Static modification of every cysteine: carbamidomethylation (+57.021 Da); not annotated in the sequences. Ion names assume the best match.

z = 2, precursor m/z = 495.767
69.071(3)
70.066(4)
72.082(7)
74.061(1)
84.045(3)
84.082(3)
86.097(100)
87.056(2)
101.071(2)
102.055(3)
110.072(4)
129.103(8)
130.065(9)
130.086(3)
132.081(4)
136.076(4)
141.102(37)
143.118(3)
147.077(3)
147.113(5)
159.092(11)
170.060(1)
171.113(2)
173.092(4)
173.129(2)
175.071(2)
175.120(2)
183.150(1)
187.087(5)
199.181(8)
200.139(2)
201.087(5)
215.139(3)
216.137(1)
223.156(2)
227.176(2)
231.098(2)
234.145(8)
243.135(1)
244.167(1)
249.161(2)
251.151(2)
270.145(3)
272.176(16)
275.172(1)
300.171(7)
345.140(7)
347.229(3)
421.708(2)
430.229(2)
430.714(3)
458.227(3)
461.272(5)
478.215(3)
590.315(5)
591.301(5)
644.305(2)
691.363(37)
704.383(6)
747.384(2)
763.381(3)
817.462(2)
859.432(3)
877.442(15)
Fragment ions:
ion	m/z
Imm-T	74.061
Imm-E-H2O	84.045
Imm-K-NH3	84.082
Imm-L/I	86.097
Imm-N	87.056
Imm-E	102.055
y1-H2O	129.103
y1-NH3	130.086
y1	147.113
Imm-W	159.092
y2-H2O	216.137
internal-TE	231.098
y2	234.145
a2	272.176
b2	300.171
internal-TEN	345.140
y3	347.229
y7-NH3++	430.714
internal-TENL	458.227
y4	461.272
y5	590.315
b5	644.305
y6	691.363
y7-H2O	859.432
y7	877.442
Proposed sequence: IWTENLSK, 99%
Mods: none
Monoisotopic mass: 989.5182 Da
Source protein: 2,5-didehydrogluconate reductase DkgB (dkgB, A0A6L9JIJ5)
Location: 65-72
Protein's organism: Photorhabdus laumondii
Order not shown by the fragments: none

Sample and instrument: Source species: Photorhabdus laumondii. The digestion used trypsin. Measured on Q Exactive.